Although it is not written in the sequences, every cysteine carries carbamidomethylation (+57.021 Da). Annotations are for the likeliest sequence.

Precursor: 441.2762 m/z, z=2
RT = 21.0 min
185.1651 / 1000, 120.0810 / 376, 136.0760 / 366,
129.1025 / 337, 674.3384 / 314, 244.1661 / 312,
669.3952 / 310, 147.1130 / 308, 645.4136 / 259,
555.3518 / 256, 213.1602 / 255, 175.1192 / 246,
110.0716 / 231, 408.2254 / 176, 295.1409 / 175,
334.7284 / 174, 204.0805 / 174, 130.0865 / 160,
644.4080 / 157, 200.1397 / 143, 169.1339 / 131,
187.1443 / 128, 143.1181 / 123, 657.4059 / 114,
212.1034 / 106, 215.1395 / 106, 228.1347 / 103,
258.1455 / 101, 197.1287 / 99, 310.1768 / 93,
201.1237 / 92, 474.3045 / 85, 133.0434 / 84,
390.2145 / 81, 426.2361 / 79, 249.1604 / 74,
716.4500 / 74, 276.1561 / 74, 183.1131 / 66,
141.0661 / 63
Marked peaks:
y1-H2O: 129.1025
y1-NH3: 130.0865
y1: 147.1130
a2: 185.1651
b2: 213.1602
y2: 244.1661
b3-NH3: 310.1768
int(INPT): 426.2361
y5: 555.3518
y6: 669.3952
Candidate: VINPTLPK (prob. 0.95)
Calculated monoisotopic mass: 880.5382 Da; Mass error: -0.4 ppm; Intensity explained: 41%; Cleavages seen: 4 of 7; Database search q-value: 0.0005; Cleavage: one end was not made by the enzyme; Order not shown by the fragments: V1-I2, P4-L6

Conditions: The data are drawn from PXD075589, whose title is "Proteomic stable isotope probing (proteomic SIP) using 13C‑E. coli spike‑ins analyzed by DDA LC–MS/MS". Experimental condition: organism: mouse gut microbiome with Escherichia coli spike-in; material: feces peptides spiked with E. coli peptides; treatment: 13C-labeled E. coli peptide spike-in; dose: 2 atom% 13C. Enzymatic digestion was performed using trypsin. Instrument: Orbitrap Fusion; fragmentation: HCD.